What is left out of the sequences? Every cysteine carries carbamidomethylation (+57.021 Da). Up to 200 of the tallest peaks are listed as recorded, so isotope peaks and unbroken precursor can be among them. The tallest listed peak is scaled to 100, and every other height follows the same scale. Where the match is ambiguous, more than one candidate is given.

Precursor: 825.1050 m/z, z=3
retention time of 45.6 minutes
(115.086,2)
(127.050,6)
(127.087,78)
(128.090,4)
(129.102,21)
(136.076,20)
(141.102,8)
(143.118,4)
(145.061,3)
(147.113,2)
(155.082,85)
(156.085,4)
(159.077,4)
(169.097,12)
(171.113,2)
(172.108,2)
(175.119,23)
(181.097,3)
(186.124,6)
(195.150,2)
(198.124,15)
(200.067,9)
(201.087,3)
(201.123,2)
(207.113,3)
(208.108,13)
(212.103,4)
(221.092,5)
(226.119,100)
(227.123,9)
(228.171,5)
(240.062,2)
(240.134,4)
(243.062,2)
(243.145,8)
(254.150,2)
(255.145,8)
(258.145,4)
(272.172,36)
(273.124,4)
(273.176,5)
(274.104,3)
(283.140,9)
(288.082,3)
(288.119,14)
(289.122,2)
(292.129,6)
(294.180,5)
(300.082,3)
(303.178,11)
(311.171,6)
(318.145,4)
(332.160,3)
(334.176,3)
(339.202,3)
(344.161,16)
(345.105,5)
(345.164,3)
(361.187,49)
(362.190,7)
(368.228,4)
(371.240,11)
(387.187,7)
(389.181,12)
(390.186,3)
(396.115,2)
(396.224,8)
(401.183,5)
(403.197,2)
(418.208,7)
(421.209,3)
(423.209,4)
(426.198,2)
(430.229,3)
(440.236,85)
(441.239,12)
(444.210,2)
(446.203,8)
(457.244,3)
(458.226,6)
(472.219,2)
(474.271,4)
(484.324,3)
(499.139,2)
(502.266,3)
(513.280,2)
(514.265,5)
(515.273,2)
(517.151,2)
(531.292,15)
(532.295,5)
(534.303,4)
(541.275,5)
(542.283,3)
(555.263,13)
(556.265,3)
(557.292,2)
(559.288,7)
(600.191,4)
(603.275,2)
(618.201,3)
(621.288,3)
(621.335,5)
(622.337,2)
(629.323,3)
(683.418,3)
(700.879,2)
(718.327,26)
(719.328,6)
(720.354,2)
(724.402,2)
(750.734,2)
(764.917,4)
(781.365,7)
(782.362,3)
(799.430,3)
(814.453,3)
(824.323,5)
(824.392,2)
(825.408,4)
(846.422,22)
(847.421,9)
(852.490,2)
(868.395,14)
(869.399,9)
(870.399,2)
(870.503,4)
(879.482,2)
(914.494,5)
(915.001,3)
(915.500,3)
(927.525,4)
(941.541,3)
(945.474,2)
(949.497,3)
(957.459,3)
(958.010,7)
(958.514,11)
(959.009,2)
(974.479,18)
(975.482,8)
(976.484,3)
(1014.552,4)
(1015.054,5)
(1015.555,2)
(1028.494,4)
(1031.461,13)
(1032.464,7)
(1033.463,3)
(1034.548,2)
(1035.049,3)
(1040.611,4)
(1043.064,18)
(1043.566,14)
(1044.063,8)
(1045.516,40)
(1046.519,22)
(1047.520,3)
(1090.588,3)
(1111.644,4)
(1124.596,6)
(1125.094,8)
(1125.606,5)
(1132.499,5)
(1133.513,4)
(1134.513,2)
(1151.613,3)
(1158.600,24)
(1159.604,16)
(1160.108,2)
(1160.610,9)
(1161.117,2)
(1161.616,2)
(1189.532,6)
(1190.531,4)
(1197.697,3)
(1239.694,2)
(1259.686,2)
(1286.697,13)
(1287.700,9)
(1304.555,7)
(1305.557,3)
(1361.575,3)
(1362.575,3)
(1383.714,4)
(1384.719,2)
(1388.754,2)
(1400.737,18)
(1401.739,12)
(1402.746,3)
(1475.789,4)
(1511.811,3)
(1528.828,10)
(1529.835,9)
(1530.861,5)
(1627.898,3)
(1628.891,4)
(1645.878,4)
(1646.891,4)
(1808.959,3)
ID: GPAYGLSAEVKNKLAQKYDHQR (confidence 99%)
PTMs: none
Calculated monoisotopic mass: 2472.2874 Da
Matched intensity: 71%
Protein match: Calponin-1 (CNN1, P51911)
Protein's organism: Homo sapiens
Precursor neutral mass: 2472.293 Da
Residues whose order the peaks leave open: G1-P2, A8-V10
Identified fragments: 127.09 -> a2; 128.09 -> a2 iso1; 136.08 -> immonium Y; 141.10 -> int(PA-CO); 143.12 -> int(GL-CO); 155.08 -> b2; 156.09 -> b2 iso1; 159.08 -> int(SA); 169.10 -> int(PA); 171.11 -> int(GL); 175.12 -> y1; 198.12 -> a3; 201.09 -> int(AE); 201.12 -> int(LS); 208.11 -> b3-H2O; 221.09 -> int(YG); 226.12 -> b3; 227.12 -> b3 iso1; 228.17 -> int(VK); 240.13 -> int(GLS-H2O); 243.15 -> int(KN); 258.15 -> int(GLS); 288.12 -> int(SAE); 289.12 -> int(SAE) iso1; 292.13 -> int(AYG); 303.18 -> y2; 332.16 -> int(PAY); 334.18 -> int(YGL); 361.19 -> a4; 362.19 -> a4 iso1; 371.24 -> int(KNK); 387.19 -> int(SAEV); 389.18 -> b4; 390.19 -> b4 iso1; 418.21 -> a5; 421.21 -> int(YGLS); 423.21 -> y3-NH3; 440.24 -> y3; 441.24 -> y3 iso1; 446.20 -> b5; 484.32 -> int(KNKL); 502.27 -> int(PAYGL); 531.29 -> a6; 532.30 -> a6 iso1; 541.28 -> b6-H2O; 542.28 -> b6-H2O iso1; 555.26 -> y4; 556.27 -> y4 iso1; 559.29 -> b6; 700.88 -> y11++; 718.33 -> y5; 719.33 -> y5 iso1; 764.92 -> y12++; 846.42 -> y6; 847.42 -> y6 iso1; 914.49 -> y15++; 915.00 -> y15++ iso1; 915.50 -> y15++ iso2; 945.47 -> b10; 949.50 -> y16-NH3++; 957.46 -> y7-NH3; 958.01 -> y16++; 958.51 -> y16++ iso1; 959.01 -> y16++ iso2; 974.48 -> y7; 975.48 -> y7 iso1; 976.48 -> y7 iso2; 1014.55 -> y17++; 1015.05 -> y17++ iso1; 1015.56 -> y17++ iso2; 1028.49 -> y8-NH3; 1034.55 -> y18-NH3++; 1035.05 -> y18-NH3++ iso1; 1043.06 -> y18++; 1043.57 -> y18++ iso1; 1044.06 -> y18++ iso2; 1045.52 -> y8; 1046.52 -> y8 iso1; 1047.52 -> y8 iso2; 1124.60 -> y19++; 1125.09 -> y19++ iso1; 1158.60 -> y9; 1159.60 -> y9 iso1; 1160.61 -> y9 iso2; 1161.62 -> y9 iso3; 1286.70 -> y10; 1287.70 -> y10 iso1; 1383.71 -> y11-NH3; 1384.72 -> y11-NH3 iso1; 1400.74 -> y11; 1401.74 -> y11 iso1; 1402.75 -> y11 iso2; 1511.81 -> y12-NH3; 1528.83 -> y12; 1529.84 -> y12 iso1

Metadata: Organism of origin: Homo sapiens. The sample: clinical group: histologically normal; time: adult; material: rectum; extract: basic reversed-phase peptide fractionation; method: basic reversed-phase fractionation, LTQ Orbitrap Elite; fraction: 16. Cleaved with trypsin. Fragmented by HCD.